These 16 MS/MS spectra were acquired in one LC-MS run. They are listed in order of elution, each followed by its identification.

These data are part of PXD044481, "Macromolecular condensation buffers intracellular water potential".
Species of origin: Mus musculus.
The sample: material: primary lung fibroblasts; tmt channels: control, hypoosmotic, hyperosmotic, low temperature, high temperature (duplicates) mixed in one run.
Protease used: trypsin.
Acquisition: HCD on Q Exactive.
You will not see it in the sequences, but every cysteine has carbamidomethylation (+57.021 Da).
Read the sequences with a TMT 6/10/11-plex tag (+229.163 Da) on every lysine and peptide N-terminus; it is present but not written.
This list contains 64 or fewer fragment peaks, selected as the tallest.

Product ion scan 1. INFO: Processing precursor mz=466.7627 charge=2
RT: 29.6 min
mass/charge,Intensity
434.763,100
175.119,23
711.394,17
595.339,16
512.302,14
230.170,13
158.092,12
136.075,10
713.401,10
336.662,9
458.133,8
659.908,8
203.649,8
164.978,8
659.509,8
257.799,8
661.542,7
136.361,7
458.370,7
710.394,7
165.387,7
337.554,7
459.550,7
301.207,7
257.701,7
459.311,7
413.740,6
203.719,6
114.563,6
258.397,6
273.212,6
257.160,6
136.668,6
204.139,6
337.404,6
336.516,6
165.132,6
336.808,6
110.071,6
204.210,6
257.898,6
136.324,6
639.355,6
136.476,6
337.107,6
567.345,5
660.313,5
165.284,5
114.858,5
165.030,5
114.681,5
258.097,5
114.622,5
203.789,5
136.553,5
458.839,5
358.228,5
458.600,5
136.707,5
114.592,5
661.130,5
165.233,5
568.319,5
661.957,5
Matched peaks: y_1 (175.119), b_1 (301.207), b_2 (358.228), b_4 (512.302), y_1-NH3 (158.092), y_2-NH3 (257.160), y_6-CH4SO (568.319), b_5-CH4SO (595.339), a_1 (273.212), precursor-CH4SO++ (434.763), whole tag (230.170)
First choice: AGPGM(ox)VR, 90%

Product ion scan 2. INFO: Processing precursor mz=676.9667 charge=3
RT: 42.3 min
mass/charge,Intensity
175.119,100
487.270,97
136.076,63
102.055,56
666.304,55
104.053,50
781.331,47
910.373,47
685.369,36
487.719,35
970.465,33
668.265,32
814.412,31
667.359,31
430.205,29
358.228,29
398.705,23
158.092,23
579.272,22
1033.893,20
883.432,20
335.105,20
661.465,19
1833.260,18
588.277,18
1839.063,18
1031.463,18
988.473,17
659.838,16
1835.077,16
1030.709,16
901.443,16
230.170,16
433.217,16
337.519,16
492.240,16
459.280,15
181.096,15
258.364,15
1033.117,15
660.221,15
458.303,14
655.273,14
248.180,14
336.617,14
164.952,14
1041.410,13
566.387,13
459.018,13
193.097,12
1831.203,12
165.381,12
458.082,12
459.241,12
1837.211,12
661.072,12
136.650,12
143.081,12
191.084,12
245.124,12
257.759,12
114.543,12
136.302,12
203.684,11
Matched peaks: y_1 (175.119), y_4 (492.240), y_5 (579.272), y_6 (666.304), y_7 (781.331), y_8 (910.373), y_9 (1041.410), b_1 (358.228), b_2 (487.270), b_4 (685.369), b_5 (814.412), b_6 (901.443), b_7 (988.473), y_1-NH3 (158.092), b_4-H2O (667.359), b_6-H2O (883.432), b_7-H2O (970.465), a_2 (459.280), E immonium (102.055), M immonium (104.053), whole tag (230.170)
First choice: QEPTESSMEDSSTTDR, 99%

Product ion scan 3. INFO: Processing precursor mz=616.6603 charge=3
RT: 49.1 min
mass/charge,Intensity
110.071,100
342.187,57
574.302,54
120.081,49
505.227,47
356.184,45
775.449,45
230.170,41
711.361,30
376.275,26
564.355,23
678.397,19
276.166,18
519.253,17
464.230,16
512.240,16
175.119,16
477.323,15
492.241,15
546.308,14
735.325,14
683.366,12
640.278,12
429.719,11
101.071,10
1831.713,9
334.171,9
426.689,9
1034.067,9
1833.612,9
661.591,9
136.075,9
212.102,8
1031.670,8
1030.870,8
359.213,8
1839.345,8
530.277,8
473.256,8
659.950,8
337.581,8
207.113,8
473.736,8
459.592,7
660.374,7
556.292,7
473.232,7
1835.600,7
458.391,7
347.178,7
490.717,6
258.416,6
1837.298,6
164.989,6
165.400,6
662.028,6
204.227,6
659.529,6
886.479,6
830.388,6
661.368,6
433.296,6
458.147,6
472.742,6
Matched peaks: y_1 (376.275), y_2 (477.323), y_3 (564.355), y_4 (678.397), y_5 (775.449), b_1 (359.213), b_2 (473.256), b_3 (574.302), b_4 (711.361), b_4++ (356.184), b_5++ (429.719), b_6++ (473.232), y_4-NH3 (661.368), y_6-NH3 (886.479), b_3-H2O (556.292), b_4-H2O++ (347.178), b_6-H2O++ (464.230), a_3 (546.308), a_4 (683.366), int(PN) (212.102), Q immonium (101.071), H immonium (110.071), F immonium (120.081), whole tag (230.170), b_6++ 13C (473.736)
First choice: ENTHFSQPNSTK, 99%

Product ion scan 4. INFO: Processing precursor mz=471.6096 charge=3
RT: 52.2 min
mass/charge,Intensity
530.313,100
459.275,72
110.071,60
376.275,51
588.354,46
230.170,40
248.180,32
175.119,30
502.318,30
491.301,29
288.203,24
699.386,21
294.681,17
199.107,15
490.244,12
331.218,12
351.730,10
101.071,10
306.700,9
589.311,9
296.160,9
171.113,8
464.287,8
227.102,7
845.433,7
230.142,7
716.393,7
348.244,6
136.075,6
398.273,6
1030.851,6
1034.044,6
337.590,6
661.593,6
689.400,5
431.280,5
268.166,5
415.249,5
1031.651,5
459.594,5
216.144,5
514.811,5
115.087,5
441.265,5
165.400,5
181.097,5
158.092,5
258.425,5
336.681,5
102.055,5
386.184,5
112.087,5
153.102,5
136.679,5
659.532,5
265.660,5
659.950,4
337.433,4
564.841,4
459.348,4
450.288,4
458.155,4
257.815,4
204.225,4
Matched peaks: y_1 (376.275), y_2 (491.301), y_3 (588.354), y_3++ (294.681), y_4 (689.400), b_1 (331.218), b_2 (459.275), b_3 (530.313), b_2-H2O (441.265), a_2 (431.280), a_3 (502.318), int(PT-CO) (171.113), int(PT-H2O) (181.097), int(PT) (199.107), int(PPT) (296.160), Q immonium (101.071), whole tag (230.170)
First choice: TQAPPTPDK, 99%

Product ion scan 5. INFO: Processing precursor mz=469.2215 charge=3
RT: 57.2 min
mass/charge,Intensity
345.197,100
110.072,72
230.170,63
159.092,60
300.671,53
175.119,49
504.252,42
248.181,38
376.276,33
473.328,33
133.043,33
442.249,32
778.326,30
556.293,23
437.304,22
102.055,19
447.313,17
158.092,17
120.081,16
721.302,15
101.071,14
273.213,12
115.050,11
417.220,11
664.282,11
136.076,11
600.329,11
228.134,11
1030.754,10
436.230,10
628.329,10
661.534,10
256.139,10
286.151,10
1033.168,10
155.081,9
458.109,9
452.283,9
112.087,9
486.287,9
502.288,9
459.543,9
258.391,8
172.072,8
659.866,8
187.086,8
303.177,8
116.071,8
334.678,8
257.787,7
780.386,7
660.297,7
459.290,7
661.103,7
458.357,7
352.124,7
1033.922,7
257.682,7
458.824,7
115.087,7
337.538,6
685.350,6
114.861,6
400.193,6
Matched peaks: y_1 (175.119), y_2 (303.177), y_3 (417.220), y_4 (504.252), y_5 (664.282), y_6 (721.302), y_7 (778.326), b_1 (345.197), b_2 (442.249), b_3 (628.329), b_4 (685.350), y_1-NH3 (158.092), y_2-NH3 (286.151), y_3-NH3 (400.193), a_3 (600.329), Q immonium (101.071), R-NH3 immonium (112.087), C(cam) immonium (133.043), W immonium (159.092), whole tag (230.170)
First choice: DPWGGCSNQR, 99%

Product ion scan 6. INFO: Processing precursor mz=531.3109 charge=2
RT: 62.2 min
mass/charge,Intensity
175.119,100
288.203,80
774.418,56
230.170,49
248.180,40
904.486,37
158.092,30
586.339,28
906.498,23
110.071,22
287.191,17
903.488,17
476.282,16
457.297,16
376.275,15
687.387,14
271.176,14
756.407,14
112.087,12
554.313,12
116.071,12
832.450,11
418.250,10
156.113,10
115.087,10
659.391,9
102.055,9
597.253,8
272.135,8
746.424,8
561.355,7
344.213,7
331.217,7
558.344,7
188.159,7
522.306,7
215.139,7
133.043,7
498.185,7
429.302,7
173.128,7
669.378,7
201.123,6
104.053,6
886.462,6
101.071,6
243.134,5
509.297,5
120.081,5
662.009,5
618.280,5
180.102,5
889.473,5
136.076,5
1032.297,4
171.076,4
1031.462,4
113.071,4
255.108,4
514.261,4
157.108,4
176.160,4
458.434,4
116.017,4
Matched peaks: y_1 (175.119), y_2 (288.203), y_4 (476.282), b_1 (287.191), b_2 (344.213), b_3 (457.297), b_4 (586.339), b_5 (687.387), b_6 (774.418), y_1-H2O (157.108), y_1-NH3 (158.092), y_2-NH3 (271.176), b_5-H2O (669.378), b_6-H2O (756.407), a_3 (429.302), a_4 (558.344), a_5 (659.391), a_6 (746.424), precursor-H2O++ (522.306), int(SL-CO) (173.128), int(SL) (201.123), int(LE-CO) (215.139), int(LE) (243.134), E immonium (102.055), R-NH3 immonium (112.087), whole tag (230.170)
First choice: GGLETSLR, 99%

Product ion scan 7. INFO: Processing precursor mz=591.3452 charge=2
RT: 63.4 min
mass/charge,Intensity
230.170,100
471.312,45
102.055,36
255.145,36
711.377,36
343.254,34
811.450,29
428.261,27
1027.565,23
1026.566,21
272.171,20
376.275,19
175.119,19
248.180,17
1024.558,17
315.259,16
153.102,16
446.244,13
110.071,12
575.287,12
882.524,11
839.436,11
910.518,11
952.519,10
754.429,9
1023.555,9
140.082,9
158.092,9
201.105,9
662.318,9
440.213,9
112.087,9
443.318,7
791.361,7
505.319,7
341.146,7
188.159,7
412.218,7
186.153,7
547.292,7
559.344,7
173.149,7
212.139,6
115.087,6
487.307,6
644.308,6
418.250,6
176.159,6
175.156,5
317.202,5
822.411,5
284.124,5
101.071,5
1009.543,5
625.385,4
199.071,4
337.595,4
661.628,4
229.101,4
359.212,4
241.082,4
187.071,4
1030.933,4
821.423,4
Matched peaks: y_1 (175.119), y_2 (272.171), y_4 (428.261), y_7 (711.377), y_8 (839.436), b_1 (343.254), b_2 (471.312), b_4 (625.385), b_5 (754.429), b_6 (811.450), b_7 (910.518), y_1-NH3 (158.092), y_2-NH3 (255.145), y_8-H2O (821.423), y_8-NH3 (822.411), a_1 (315.259), a_2 (443.318), a_7 (882.524), int(PGE) (284.124), int(PGEG) (341.146), int(PGEGV) (440.213), Q immonium (101.071), E immonium (102.055), R-NH3 immonium (112.087), whole tag (230.170)
First choice: LQPGEGVPR, 99%

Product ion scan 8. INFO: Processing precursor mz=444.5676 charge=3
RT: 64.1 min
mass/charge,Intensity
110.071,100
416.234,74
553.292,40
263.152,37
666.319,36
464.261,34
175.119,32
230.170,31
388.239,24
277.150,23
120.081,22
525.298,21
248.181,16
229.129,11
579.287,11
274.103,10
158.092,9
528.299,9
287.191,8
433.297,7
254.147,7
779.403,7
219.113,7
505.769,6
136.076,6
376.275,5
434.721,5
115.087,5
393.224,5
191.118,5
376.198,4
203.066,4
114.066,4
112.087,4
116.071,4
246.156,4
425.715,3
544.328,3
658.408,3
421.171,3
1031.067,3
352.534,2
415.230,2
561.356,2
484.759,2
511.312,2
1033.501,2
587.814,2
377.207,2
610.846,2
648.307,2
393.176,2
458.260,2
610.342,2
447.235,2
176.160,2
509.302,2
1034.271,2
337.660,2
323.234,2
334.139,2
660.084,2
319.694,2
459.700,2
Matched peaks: y_1 (175.119), y_2 (246.156), y_3 (393.224), y_4 (464.261), y_5 (579.287), y_6 (666.319), y_7 (779.403), b_1 (287.191), b_2 (416.234), b_3 (553.292), b_3++ (277.150), b_5++ (377.207), b_6++ (434.721), y_1-NH3 (158.092), y_2-NH3 (229.129), y_3-NH3 (376.198), y_4-NH3 (447.235), y_6-H2O (648.307), b_6-H2O++ (425.715), a_2 (388.239), a_3 (525.298), int(AF-CO) (191.118), int(SD) (203.066), int(AF) (219.113), int(SDA) (274.103), int(DAF) (334.139), int(SDAF) (421.171), H immonium (110.071), R-NH3 immonium (112.087), F immonium (120.081), whole tag (230.170)
First choice: GEHLSDAFAR, 99%

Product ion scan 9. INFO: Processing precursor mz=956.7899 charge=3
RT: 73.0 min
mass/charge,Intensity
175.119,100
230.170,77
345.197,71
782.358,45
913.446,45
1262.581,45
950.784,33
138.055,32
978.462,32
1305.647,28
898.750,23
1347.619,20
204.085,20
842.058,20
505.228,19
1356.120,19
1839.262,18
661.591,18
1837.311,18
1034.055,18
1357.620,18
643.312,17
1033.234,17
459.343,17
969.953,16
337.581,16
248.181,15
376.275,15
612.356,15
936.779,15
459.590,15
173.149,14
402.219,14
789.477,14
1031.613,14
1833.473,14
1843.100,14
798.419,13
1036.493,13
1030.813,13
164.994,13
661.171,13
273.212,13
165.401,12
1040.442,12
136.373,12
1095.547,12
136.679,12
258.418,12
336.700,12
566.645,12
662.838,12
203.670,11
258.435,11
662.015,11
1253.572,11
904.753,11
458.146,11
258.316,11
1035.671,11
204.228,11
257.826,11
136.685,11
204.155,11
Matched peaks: y_1 (175.119), y_5 (789.477), y_9 (1305.647), y_14++ (978.462), y_20++ (1262.581), y_20+++ (842.058), b_1 (345.197), b_2 (402.219), b_4 (612.356), b_6 (798.419), b_7 (913.446), b_10++ (643.312), b_12++ (782.358), b_16++ (1040.442), b_20++ (1347.619), y_14-NH3++ (969.953), y_20-H2O++ (1253.572), precursor-H2O+++ (950.784), whole tag (230.170)
First choice: DGPLGEDSERYDEEEEAAKDR, 90%

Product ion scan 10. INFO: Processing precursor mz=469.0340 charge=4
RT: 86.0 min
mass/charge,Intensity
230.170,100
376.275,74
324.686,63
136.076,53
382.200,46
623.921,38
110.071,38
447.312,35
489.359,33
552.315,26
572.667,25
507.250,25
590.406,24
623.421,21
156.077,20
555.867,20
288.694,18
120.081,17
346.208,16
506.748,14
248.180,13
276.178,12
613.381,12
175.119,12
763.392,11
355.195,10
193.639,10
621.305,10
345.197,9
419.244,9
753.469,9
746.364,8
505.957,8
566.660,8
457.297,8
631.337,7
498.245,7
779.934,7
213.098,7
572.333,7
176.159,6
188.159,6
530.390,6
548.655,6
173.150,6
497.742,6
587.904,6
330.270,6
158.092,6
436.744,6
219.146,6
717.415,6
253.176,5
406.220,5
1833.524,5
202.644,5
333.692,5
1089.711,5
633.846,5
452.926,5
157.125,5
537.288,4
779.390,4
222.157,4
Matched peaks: y_1 (376.275), y_2 (489.359), y_3 (590.406), y_4 (753.469), y_5++ (555.867), y_6++ (613.381), b_1++ (193.639), b_3++ (324.686), b_4 (763.392), b_4++ (382.200), b_3-NH3 (631.337), b_4-NH3 (746.364), b_5-NH3++ (552.315), b_6-NH3++ (633.846), F immonium (120.081), Y immonium (136.076), whole tag (230.170)
First choice: RFDDKYTLK, 99%

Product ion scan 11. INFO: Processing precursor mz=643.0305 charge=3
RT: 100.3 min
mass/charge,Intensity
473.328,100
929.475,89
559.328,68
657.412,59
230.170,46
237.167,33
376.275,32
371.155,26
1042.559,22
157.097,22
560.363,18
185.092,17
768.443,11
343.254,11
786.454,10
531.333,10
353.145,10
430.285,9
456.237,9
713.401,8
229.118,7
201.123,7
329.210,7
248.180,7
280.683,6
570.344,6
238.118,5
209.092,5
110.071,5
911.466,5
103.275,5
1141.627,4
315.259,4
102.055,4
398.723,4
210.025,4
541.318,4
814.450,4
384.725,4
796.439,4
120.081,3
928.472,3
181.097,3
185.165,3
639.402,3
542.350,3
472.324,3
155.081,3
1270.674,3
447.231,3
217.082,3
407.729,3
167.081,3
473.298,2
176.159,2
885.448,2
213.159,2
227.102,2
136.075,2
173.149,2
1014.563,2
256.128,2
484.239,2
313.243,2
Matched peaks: y_1 (376.275), y_2 (473.328), y_2++ (237.167), y_3 (560.363), y_3++ (280.683), y_4 (657.412), y_4++ (329.210), y_5 (786.454), b_1 (343.254), b_2 (430.285), b_3 (559.328), b_5 (713.401), b_6 (814.450), b_7 (929.475), b_8 (1042.559), b_9 (1141.627), b_10 (1270.674), y_3-H2O (542.350), y_4-H2O (639.402), y_5-H2O (768.443), y_5-H2O++ (384.725), b_3-H2O (541.318), b_6-H2O (796.439), b_7-H2O (911.466), a_1 (315.259), a_3 (531.333), a_8 (1014.563), int(PG) (155.081), int(PS-CO) (157.097), int(PS-H2O) (167.081), int(PS) (185.092), int(LV-CO) (185.165), int(DL-CO) (201.123), int(EP-H2O) (209.092), int(LV) (213.159), int(SE) (217.082), int(EP) (227.102), int(DL) (229.118), int(PGT-H2O) (238.118), int(PGT) (256.128), int(SEPG) (371.155), int(PGTDL) (484.239), E immonium (102.055), whole tag (230.170)
First choice: LSEPGTDLVEPSPK, 99%

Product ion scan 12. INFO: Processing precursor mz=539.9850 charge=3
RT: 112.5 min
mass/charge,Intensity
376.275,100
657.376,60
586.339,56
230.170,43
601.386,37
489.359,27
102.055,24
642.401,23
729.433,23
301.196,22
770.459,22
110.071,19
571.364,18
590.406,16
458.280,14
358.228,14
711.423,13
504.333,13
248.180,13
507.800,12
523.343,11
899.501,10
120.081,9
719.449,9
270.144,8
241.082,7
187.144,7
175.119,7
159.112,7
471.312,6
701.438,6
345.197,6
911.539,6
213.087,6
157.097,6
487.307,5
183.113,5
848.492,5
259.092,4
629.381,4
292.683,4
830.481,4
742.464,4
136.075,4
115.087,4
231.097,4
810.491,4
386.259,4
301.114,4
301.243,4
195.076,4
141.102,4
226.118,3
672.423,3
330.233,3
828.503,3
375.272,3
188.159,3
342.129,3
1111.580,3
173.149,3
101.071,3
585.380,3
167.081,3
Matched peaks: y_1 (376.275), y_2 (489.359), y_3 (590.406), y_4 (719.449), y_5 (848.492), b_1 (358.228), b_2 (471.312), b_3 (586.339), b_4 (657.376), b_5 (770.459), b_6 (899.501), y_4-H2O (701.438), y_5-H2O (830.481), y_7-H2O++ (507.800), b_8-H2O (1111.580), a_1 (330.233), a_4 (629.381), a_5 (742.464), int(ET-H2O) (213.087), int(ET) (231.097), int(EE-H2O) (241.082), int(EE) (259.092), Q immonium (101.071), E immonium (102.055), whole tag (230.170)
First choice: QLDAIEETIK, 99%

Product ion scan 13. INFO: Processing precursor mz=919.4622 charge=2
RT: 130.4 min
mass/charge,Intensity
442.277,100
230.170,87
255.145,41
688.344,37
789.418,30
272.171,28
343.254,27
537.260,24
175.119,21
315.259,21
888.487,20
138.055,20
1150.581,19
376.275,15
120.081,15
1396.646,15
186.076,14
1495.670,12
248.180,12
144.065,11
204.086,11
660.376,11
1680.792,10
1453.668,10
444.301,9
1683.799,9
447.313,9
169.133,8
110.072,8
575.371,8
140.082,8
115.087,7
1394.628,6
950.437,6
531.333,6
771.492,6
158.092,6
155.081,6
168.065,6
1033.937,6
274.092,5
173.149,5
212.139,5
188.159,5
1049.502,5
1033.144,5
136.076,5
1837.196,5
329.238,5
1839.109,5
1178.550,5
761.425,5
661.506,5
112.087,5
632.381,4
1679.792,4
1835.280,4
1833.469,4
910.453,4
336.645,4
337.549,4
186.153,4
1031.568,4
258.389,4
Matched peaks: y_1 (175.119), y_2 (272.171), y_4 (442.277), y_6 (688.344), y_8 (950.437), y_9 (1049.502), y_10 (1178.550), y_12 (1394.628), y_13 (1495.670), b_1 (343.254), b_2 (444.301), b_3 (531.333), b_4 (660.376), b_5 (789.418), b_6 (888.487), b_8 (1150.581), b_10 (1396.646), b_11 (1453.668), y_1-NH3 (158.092), y_2-NH3 (255.145), a_1 (315.259), a_4 (632.381), a_5 (761.425), precursor-H2O++ (910.453), R-NH3 immonium (112.087), F immonium (120.081), whole tag (230.170)
First choice: LTSEEVFDMDGIPR, 99%

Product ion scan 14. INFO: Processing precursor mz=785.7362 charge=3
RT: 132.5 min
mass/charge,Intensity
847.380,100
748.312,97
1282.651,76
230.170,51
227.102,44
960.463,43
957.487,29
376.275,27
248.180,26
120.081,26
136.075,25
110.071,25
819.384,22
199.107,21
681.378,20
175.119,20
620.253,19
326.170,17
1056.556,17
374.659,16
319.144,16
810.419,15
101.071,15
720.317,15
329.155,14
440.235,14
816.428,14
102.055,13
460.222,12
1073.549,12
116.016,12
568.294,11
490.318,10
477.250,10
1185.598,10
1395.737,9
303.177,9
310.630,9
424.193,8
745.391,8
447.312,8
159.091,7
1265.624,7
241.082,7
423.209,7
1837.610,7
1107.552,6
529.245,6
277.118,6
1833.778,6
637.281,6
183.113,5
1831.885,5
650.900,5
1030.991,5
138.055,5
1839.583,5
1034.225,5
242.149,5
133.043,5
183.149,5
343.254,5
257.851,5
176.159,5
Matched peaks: y_1 (175.119), y_2 (303.177), y_3 (440.235), y_4 (568.294), y_5 (681.378), y_6 (810.419), y_7 (957.487), y_8 (1056.556), y_9 (1185.598), y_10 (1282.651), y_11 (1395.737), b_2 (460.222), b_3 (620.253), b_4 (748.312), b_5 (847.380), b_6 (960.463), b_7 (1073.549), y_3-NH3 (423.209), y_10-NH3 (1265.624), a_4 (720.317), a_5 (819.384), int(PE-CO) (199.107), int(PE) (227.102), int(IQ) (242.149), int(FE) (277.118), int(PEV) (326.170), Q immonium (101.071), E immonium (102.055), H immonium (110.071), F immonium (120.081), C(cam) immonium (133.043), whole tag (230.170)
First choice: DDCQVILPEVFEIQHQR, 99%

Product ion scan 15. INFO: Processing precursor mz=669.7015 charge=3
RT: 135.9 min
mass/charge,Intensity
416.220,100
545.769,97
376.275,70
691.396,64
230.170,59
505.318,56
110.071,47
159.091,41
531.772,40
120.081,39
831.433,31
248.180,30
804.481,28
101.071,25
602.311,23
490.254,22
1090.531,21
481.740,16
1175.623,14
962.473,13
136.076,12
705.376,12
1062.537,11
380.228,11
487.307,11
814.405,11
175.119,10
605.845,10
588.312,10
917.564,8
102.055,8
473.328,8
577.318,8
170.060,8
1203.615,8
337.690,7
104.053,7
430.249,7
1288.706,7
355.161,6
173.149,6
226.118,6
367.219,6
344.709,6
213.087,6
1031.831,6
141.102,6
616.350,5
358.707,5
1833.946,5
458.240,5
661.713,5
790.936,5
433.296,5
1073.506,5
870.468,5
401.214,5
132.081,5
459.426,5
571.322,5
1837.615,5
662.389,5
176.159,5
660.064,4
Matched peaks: y_1 (376.275), y_2 (505.318), y_3 (691.396), y_4 (804.481), y_5 (917.564), b_4++ (358.707), b_5 (831.433), b_5++ (416.220), b_6 (962.473), b_6++ (481.740), b_7 (1090.531), b_7++ (545.769), b_8 (1203.615), b_8++ (602.311), y_2-H2O (487.307), y_3-NH3++ (337.690), b_3-NH3 (571.322), b_5-NH3 (814.405), b_7-NH3 (1073.506), a_7 (1062.537), a_8 (1175.623), Q immonium (101.071), E immonium (102.055), M immonium (104.053), W immonium (159.091), whole tag (230.170)
First choice: RAMQDMQLLWEK, 99%

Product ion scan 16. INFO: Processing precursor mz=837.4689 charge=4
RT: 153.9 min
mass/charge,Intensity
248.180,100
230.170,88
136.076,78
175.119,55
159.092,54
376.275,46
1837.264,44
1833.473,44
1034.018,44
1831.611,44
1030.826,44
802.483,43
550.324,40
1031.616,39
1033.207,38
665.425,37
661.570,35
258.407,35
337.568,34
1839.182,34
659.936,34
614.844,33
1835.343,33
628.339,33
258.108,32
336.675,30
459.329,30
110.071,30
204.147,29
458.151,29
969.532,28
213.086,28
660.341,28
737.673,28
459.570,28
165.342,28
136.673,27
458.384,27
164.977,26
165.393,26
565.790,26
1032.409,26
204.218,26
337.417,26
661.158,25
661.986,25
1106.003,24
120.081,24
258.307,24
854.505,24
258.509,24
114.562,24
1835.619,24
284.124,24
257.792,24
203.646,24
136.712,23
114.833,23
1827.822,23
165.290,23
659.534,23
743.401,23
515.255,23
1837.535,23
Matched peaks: y_1 (376.275), y_5 (802.483), y_8++ (665.425), b_8++ (550.324), b_9++ (614.844), b_11++ (743.401), b_6-H2O (854.505), W immonium (159.092), whole tag (230.170)
First choice: RSALQSINEWASQTTDGKLPEVTK, 90%